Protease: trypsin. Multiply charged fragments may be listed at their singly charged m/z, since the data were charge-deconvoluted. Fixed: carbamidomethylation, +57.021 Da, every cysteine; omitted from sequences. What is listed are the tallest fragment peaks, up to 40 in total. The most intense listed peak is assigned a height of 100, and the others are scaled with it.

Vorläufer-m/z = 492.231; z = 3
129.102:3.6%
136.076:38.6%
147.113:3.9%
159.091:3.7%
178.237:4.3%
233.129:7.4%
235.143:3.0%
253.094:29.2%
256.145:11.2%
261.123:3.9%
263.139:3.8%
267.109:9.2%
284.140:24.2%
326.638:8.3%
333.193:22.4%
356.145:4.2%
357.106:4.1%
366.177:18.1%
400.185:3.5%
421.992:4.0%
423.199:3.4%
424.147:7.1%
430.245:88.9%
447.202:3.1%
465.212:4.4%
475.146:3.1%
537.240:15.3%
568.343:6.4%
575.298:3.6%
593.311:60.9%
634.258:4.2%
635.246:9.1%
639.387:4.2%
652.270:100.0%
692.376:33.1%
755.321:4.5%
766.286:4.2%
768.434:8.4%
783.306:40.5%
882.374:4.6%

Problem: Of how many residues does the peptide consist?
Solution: 12 residues.

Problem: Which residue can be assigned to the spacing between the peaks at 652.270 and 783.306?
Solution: gap=131.036; residue=methionine (M); residue mass=131.040

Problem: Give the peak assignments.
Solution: 147.11 -> y1 +K; 333.19 -> y2 +W; 430.25 -> y3 +P; 593.31 -> y4 +Y; 692.38 -> y5 +V; 253.09 -> b2 +DH; 366.18 -> b3 +L; 423.20 -> b4 +G; 537.24 -> b5 +N; 652.27 -> b6 +D; 326.64 -> b6++; 783.31 -> b7 +M; 882.37 -> b8 +V; 129.10 -> y1-H2O; 575.30 -> y4-H2O; 634.26 -> b6-H2O; 635.25 -> b6-NH3; 766.29 -> b7-NH3; 233.13 -> int YP-CO; 235.14 -> int VY-CO; 256.15 -> int PW-CO; 261.12 -> int YP; 263.14 -> int VY; 284.14 -> int PW; 400.19 -> int LGND; 447.20 -> int YPW; 136.08 -> imm(Y); 159.09 -> imm(W)

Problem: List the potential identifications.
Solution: DHLGNDMVYPWK
Probability correct: 99%
Other possibilities: -

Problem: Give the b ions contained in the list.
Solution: b2, b3, b4, b5, b6, b7 and b8.

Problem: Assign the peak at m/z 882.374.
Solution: m/z 882.374 = b8; the first 8 residues (DHLGNDMV), charge 1+.

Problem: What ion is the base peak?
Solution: The peak at m/z 652.270 is the ion b6, which here means the first 6 residues (DHLGND), charge 1+.

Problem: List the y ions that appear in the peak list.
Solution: y1, y2, y3, y4 and y5.